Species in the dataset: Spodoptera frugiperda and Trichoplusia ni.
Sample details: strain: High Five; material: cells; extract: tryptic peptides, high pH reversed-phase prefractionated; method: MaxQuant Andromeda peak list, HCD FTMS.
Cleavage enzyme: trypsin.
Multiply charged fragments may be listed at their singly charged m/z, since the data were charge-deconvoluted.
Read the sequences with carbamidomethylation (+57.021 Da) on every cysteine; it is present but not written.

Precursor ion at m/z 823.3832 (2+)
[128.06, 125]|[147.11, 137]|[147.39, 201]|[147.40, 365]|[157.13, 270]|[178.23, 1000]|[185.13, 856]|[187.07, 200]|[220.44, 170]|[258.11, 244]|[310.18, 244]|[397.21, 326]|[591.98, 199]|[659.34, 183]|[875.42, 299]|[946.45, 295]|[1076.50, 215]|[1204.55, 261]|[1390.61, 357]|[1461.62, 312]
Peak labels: 147.11 [y1]; 310.18 [y2]; 397.21 [y3]; 659.34 [y5]; 875.42 [y7]; 946.45 [y8]; 1204.55 [y10]; 1390.61 [y12]; 1461.62 [y13]; 185.13 [b2]; 157.13 [a2]; 187.07 [internal GE]; 258.11 [internal AGE]
Candidates, best first:
1. IAAGEEEASEVYSYK (high)
Modifications: none | Elemental formula: C72H108N16O28 | Calculated monoisotopic mass: 1644.7519 Da | Error: -0.0 ppm | Share of listed intensity explained: 64% | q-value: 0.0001 | Neutral mass: 1644.752 Da | Order taken from the database: I1-A2, G4-E5, S9-E10, V11-Y12